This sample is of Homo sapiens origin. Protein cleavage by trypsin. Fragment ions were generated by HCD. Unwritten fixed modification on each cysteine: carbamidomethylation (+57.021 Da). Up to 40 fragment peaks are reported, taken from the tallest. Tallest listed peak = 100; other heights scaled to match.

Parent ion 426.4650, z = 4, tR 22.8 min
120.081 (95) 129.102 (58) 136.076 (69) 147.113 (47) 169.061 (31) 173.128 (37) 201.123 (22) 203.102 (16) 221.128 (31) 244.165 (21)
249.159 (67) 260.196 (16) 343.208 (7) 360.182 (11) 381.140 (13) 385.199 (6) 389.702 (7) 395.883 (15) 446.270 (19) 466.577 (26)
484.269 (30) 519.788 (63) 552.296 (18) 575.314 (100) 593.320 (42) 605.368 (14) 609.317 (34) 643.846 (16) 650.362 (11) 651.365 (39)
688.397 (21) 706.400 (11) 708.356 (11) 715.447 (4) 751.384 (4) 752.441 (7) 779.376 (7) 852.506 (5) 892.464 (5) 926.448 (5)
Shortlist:
1. EGTETFADHREGILK	99%
Mods: none; Chemical formula: C73H115N21O26; Calculated mass: 1701.8322 Da; Matched intensity: 40%; Bonds covered: 8 of 14; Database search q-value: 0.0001; Protein: Talin-1 (TLN1, Q9Y490); Residues: 2007-2021; Order not fixed by the main ion series: E1-E4, R10-I13
Peaks accounted for: 120.08 [immonium F] | 519.79 [y9++] | 129.10 [y1-H2O+] | 147.11 [y1+] | 593.32 [y10++] | 169.06 [b2-H2O+] | 484.27 [y8++] | 643.85 [y11++] | 260.20 [y2+] | 395.88 [y10+++] | 852.51 [y7+] | 715.45 [y6+]